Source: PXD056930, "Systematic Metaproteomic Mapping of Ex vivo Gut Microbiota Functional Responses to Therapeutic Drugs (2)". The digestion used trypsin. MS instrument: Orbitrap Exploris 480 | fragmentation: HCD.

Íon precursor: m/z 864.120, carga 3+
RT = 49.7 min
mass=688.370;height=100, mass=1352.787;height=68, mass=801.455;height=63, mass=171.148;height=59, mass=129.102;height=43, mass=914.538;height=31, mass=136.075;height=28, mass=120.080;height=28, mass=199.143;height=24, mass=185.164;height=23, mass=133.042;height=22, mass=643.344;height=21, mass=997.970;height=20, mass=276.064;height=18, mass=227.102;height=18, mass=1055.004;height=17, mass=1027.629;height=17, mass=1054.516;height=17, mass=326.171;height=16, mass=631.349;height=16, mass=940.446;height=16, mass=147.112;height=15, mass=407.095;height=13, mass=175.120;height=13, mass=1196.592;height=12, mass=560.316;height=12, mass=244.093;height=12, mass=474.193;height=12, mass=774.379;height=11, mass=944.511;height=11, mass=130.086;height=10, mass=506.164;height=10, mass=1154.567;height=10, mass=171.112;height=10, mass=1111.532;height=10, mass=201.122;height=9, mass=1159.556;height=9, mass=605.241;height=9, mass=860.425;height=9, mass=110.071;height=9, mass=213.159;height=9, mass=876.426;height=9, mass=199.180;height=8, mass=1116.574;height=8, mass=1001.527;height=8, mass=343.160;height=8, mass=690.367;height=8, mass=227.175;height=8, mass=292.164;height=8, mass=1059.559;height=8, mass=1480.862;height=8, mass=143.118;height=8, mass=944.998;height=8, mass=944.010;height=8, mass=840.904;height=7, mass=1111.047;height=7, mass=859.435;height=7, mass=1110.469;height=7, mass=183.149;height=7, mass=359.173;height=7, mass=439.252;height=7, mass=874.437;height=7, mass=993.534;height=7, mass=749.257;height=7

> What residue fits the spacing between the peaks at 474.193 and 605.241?
They sit 131.048 apart, and that matches methionine (M) (residue mass 131.040).

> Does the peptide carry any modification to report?
Yes, specifically carbamidomethylation on C3.

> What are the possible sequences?
VVC[Carbamidomethyl]DMVNEYKPEVLLIGATNIGR, 99%

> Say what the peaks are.
y1 = 175.120, y5 = 560.316, y6 = 631.349, y7 = 688.370, y8 = 801.455, y9 = 914.538, y10 = 1027.629, y13 = 1352.787, y14 = 1480.862, y17^2 = 944.010, y20^2 = 1116.574, y21^2 = 1196.592, b2 = 199.143, b3 = 359.173, b4 = 474.193, b5 = 605.241, b9 = 1110.469, a2 = 171.148, internal IG-CO = 143.118, internal IG = 171.112, internal VL-CO = 185.164, internal LL-CO = 199.180, internal VL = 213.159, internal PE = 227.102, internal LL = 227.175, internal NE = 244.093, internal C[Carbamidomethyl]D = 276.064, internal YK = 292.164, internal PEV = 326.171, internal VNE = 343.160, internal PEVL = 439.252, imm C(cam) = 133.042, imm Y = 136.075, y17^2+i = 944.511